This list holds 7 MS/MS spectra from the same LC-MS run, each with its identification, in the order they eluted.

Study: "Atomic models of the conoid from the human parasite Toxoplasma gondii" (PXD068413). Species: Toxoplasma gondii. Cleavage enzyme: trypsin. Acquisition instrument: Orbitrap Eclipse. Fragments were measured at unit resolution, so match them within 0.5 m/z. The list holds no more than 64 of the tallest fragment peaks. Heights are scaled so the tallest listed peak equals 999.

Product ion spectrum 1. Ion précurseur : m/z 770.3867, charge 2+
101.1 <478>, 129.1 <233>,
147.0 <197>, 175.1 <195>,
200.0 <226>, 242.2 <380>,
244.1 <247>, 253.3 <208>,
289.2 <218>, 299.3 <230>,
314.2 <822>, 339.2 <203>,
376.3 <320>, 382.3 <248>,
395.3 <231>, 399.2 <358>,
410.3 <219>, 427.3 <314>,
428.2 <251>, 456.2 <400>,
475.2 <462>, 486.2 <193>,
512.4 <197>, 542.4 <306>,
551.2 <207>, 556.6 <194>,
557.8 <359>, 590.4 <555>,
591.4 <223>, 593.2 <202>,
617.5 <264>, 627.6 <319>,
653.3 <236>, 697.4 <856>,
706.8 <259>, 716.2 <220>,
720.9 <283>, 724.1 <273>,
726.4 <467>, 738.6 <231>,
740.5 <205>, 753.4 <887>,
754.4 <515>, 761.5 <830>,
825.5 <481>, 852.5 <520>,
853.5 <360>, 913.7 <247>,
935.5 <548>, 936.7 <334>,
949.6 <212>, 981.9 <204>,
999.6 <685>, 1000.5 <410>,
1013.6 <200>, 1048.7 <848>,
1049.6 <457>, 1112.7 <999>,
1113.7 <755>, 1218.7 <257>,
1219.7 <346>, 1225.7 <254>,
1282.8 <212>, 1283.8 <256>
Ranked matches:
1) GAQGIIM[+15.9949]VYDVSNR selected as M+1, probability 0.99
Assigned peaks: 1112.7 = y_9, 753.4 = y_6, 314.2 = b_4, 1113.7 = y_9 isotope, 999.6 = y_8, 590.4 = y_5, 852.5 = y_7, 754.4 = y_6 isotope, 101.1 = a_2, 475.2 = y_4, 1000.5 = y_8 isotope, 853.5 = y_7 isotope, 376.3 = y_3, 427.3 = b_5, 1225.7 = y_10, 129.1 = b_2, 591.4 = y_5 isotope, 410.3 = b_5-NH3, 289.2 = y_2, 949.6 = b_9, 1282.8 = y_11, 512.4 = a_6, 175.1 = y_1

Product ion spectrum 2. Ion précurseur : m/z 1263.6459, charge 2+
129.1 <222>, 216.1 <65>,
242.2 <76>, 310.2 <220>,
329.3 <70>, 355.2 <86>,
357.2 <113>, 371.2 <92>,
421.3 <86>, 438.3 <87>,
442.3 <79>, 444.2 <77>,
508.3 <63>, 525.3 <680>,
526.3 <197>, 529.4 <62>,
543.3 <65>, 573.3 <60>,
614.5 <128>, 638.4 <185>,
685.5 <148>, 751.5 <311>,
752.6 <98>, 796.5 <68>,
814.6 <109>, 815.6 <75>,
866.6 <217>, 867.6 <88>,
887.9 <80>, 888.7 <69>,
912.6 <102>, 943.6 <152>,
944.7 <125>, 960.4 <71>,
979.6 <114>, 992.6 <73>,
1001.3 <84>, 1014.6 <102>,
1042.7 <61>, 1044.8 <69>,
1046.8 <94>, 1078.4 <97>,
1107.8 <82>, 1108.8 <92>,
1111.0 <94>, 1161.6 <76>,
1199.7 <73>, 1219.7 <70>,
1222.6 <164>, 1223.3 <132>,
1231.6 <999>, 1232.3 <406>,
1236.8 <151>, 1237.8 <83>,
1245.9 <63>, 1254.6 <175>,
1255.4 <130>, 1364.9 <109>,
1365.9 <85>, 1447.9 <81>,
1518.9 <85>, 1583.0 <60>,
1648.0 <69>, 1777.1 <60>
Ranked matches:
1) LKEATAAEEAM[+15.9949]KEQIDLISQYK selected as M+1, probability 0.99
Assigned peaks: 525.3 = y_4, 751.5 = y_6, 129.1 = y_1-H2O, 310.2 = y_2, 866.6 = y_7, 638.4 = y_5, 1254.6 = precursor-H2O²⁺, 943.6 = b_9, 1236.8 = y_10, 685.5 = b_7, 614.5 = b_6, 979.6 = y_8, 814.6 = b_8, 1364.9 = y_11, 1014.6 = b_10, 752.6 = y_6 isotope, 1078.4 = y_19²⁺, 371.2 = b_3, 1108.8 = b_20²⁺, 867.6 = y_7 isotope, 438.3 = y_3, 421.3 = y_3-NH3, 1518.9 = a_14, 1365.9 = y_11 isotope, 1001.3 = b_18²⁺, 1237.8 = y_10 isotope, 1107.8 = y_9, 887.9 = b_16²⁺, 442.3 = b_4, 242.2 = b_2, 1161.6 = b_11, 1219.7 = y_10-NH3, 1044.8 = b_19²⁺, 796.5 = b_8-H2O, 543.3 = b_5, 508.3 = y_4-NH3, 1042.7 = y_18²⁺, 1583.0 = y_13

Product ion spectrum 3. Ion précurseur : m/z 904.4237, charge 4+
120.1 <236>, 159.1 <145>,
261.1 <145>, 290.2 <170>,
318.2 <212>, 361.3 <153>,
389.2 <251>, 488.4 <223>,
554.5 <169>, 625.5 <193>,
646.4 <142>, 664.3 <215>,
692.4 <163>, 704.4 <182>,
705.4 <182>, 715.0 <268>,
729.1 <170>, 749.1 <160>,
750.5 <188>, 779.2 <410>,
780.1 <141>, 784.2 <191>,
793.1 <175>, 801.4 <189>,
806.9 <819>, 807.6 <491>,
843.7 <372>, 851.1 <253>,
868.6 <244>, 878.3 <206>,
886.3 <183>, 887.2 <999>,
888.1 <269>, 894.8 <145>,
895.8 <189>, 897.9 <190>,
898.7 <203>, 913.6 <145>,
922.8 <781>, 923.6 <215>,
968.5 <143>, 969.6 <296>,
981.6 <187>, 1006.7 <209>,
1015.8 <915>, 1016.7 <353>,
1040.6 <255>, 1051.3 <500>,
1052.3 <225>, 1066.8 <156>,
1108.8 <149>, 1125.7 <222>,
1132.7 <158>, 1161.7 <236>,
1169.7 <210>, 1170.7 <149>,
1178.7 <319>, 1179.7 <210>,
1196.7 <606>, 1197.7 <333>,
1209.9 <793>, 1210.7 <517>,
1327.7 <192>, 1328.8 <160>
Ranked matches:
1) AAFQGAGHQLGSAPGYAWASEGATSAEASEQHGGLGGK selected as M+1, probability 0.99
Assigned peaks: 887.2 = y_19²⁺, 1015.8 = y_21²⁺, 806.9 = y_25³⁺, 1209.9 = y_25²⁺, 922.8 = y_20²⁺, 1196.7 = b_13, 1051.3 = y_22²⁺, 779.2 = y_17²⁺, 843.7 = y_18²⁺, 1197.7 = b_13 isotope, 1178.7 = b_13-H2O or b_25-H2O²⁺, 969.6 = y_10, 715.0 = y_15²⁺, 1040.6 = y_11, 868.6 = b_9, 120.1 = F immonium, 488.4 = y_6, 1125.7 = b_12, 1169.7 = y_12, 1006.7 = y_21-H2O²⁺, 625.5 = y_7, 1327.7 = y_14, 750.5 = y_16²⁺, 981.6 = b_10, 793.1 = b_17²⁺, 290.2 = b_3, 1328.8 = y_14 isotope, 1132.7 = y_23²⁺, 1170.7 = y_12 isotope, 159.1 = W immonium

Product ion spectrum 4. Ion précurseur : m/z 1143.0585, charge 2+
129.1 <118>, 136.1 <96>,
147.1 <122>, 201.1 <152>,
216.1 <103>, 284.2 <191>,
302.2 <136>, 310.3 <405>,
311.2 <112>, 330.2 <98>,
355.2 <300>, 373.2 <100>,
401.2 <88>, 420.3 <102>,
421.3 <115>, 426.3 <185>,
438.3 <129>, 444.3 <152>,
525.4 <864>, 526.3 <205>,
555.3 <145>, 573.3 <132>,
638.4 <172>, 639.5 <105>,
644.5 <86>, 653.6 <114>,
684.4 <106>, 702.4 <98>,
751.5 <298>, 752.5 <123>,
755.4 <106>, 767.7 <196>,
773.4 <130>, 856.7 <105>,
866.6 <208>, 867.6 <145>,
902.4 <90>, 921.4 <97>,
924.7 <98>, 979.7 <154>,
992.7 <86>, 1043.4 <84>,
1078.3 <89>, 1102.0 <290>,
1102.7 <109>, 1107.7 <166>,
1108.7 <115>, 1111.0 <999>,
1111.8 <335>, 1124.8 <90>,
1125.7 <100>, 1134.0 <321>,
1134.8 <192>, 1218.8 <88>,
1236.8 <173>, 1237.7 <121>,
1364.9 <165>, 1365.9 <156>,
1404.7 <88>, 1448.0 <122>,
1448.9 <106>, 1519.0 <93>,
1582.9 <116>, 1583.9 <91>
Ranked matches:
1) EATAAEEAM[+15.9949]KEQIDLISQYK selected as M+1, probability 0.99
Assigned peaks: 525.4 = y_4, 310.3 = y_2, 1134.0 = precursor-H2O²⁺, 355.2 = b_4-H2O, 751.5 = y_6, 866.6 = y_7, 526.3 = y_4 isotope, 767.7 = b_14²⁺, 284.2 = b_3-H2O, 426.3 = b_5-H2O, 1236.8 = y_10, 638.4 = y_5, 1107.7 = y_9, 1364.9 = y_11, 1365.9 = y_11 isotope, 979.7 = y_8, 444.3 = b_5, 201.1 = b_2, 555.3 = b_6-H2O, 867.6 = y_7 isotope, 302.2 = b_3, 573.3 = b_6, 773.4 = b_8, 438.3 = y_3, 752.5 = y_6 isotope, 147.1 = y_1, 1237.7 = y_10 isotope, 129.1 = y_1-H2O, 1582.9 = y_13, 1108.7 = y_9 isotope, 421.3 = y_3-NH3, 653.6 = b_12²⁺, 684.4 = b_7-H2O, 755.4 = b_8-H2O, 856.7 = y_14²⁺, 420.3 = y_3-H2O, 373.2 = b_4, 702.4 = b_7, 136.1 = Y immonium, 1583.9 = y_13 isotope, 902.4 = b_9-H2O, 1078.3 = y_19²⁺

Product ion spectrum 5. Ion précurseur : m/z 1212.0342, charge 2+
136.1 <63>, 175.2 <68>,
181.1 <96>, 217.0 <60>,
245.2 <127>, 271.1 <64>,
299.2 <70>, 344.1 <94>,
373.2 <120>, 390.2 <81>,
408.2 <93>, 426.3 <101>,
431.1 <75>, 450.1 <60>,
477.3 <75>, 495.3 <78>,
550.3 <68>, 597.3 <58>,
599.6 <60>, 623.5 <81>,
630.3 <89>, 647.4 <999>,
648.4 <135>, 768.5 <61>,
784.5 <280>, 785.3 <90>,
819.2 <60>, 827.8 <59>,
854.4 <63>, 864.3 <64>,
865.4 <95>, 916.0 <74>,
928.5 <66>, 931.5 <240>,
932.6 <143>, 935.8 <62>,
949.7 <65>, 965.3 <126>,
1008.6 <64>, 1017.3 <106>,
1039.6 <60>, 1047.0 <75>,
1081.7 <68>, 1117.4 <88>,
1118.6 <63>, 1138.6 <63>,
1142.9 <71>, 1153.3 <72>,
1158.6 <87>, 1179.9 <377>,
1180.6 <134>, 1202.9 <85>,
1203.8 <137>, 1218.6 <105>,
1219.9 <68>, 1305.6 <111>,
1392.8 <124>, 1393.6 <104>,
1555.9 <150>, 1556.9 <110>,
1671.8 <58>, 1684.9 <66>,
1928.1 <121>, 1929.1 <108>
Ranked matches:
1) M[+15.9949]PYSPFQYSSTWFHPSSNSR selected as M+1, probability 0.98
Assigned peaks: 647.4 = y_6, 784.5 = y_7, 931.5 = y_8, 1555.9 = y_13, 932.6 = y_8 isotope, 648.4 = y_6 isotope, 245.2 = b_2, 1392.8 = y_12, 1305.6 = b_11 or y_11, 1556.9 = y_13 isotope, 1218.6 = y_10, 1393.6 = y_12 isotope, 408.2 = b_3, 630.3 = y_6-NH3, 1117.4 = b_9 or y_9, 390.2 = b_3-H2O, 495.3 = b_4, 477.3 = b_4-H2O, 916.0 = y_15²⁺, 550.3 = y_5, 175.2 = y_1, 136.1 = Y immonium

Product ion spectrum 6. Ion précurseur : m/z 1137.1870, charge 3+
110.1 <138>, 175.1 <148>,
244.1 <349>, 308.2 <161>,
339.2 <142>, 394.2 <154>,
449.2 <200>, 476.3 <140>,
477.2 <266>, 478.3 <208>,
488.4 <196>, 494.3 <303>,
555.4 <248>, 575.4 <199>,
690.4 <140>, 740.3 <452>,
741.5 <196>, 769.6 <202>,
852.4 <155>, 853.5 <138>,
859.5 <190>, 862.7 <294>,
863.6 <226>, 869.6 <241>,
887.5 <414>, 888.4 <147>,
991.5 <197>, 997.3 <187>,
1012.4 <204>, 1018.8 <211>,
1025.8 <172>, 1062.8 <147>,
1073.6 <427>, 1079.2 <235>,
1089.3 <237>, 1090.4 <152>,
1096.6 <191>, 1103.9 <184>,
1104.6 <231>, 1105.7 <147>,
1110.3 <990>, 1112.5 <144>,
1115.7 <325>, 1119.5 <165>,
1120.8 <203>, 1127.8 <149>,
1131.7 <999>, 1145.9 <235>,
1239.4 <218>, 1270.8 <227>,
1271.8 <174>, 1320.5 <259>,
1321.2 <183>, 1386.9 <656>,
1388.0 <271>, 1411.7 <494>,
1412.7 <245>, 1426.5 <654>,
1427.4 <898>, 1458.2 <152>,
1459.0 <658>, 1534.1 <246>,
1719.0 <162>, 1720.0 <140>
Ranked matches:
1) QVEHPDYWLTM[+15.9949]SNPWEIERPDC[+57.0215]TYAVR selected as M+1, probability 0.90
Assigned peaks: 887.5 = y_14-H2O²⁺, 494.3 = b_4, 477.2 = b_4-NH3, 1320.5 = b_21²⁺, 869.6 = b_7, 1270.8 = y_20²⁺, 1120.8 = y_18²⁺, 769.6 = y_6, 997.3 = y_16²⁺, 1119.5 = y_9-H2O, 852.4 = b_7-NH3, 1458.2 = y_23²⁺, 1127.8 = b_18-H2O²⁺, 175.1 = y_1, 339.2 = b_3-H2O, 476.3 = b_4-H2O, 690.4 = y_11²⁺, 110.1 = H immonium

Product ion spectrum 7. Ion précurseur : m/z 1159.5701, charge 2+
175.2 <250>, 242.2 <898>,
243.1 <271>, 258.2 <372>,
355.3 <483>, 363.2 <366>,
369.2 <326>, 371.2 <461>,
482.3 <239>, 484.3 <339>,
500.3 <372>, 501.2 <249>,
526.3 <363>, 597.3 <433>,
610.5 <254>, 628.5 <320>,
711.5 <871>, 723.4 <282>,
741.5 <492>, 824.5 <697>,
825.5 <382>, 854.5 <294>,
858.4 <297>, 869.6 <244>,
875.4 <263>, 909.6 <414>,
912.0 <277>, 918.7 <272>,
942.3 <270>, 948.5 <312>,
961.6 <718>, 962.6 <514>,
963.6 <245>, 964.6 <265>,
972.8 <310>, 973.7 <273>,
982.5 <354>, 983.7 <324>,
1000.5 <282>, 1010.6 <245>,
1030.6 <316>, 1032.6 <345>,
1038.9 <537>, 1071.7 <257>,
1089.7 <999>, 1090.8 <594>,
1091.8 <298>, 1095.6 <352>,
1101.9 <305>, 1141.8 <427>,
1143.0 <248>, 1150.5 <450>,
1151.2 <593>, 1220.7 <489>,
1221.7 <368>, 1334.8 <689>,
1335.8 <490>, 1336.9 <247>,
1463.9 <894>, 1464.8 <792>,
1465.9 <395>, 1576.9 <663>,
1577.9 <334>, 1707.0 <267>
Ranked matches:
1) IQLEQEIENMGAHLNAYTSR selected as M+1, probability 0.95
2) IQLEQEIEN[+0.9840]MGAHLNAYTSR, probability 0.05
Deamidation and a 13C precursor both add about 1 Da.
Assigned peaks under the best match: 1089.7 = y_10, 242.2 = b_2, 1463.9 = y_13, 711.5 = y_6, 1464.8 = y_13 isotope, 961.6 = y_8, 824.5 = y_7, 1334.8 = y_12, 1576.9 = y_14, 1090.8 = y_10 isotope, 1038.9 = y_18²⁺, 962.6 = y_8 isotope, 741.5 = b_6, 1335.8 = y_12 isotope, 1220.7 = y_11, 355.3 = b_3, 1150.5 = precursor-H2O²⁺, 597.3 = y_5, 825.5 = y_7 isotope, 1221.7 = y_11 isotope, 363.2 = y_3, 526.3 = y_4, 1032.6 = y_9, 484.3 = b_4, 1577.9 = y_14 isotope, 854.5 = b_7, 723.4 = b_6-H2O or y_13-H2O²⁺, 1071.7 = y_10-H2O, 175.2 = y_1